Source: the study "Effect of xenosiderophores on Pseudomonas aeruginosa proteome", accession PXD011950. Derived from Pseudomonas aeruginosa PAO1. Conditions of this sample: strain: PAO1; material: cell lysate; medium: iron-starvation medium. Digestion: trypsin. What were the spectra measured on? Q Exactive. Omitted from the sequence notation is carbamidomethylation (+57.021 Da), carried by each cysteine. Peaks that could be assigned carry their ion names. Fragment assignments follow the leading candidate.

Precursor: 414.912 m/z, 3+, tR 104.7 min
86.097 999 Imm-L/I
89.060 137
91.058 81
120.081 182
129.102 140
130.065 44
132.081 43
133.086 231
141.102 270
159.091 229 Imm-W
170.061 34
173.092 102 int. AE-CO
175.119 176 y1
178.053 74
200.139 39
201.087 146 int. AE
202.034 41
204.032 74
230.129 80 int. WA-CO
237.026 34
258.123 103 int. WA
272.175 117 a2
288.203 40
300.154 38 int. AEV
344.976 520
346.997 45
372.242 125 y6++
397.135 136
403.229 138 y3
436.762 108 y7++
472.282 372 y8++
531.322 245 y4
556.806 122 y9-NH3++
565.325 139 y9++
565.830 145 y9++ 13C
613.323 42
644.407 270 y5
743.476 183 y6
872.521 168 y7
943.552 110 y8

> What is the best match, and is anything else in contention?
IWAEVLKVER
Assignment confidence: almost certain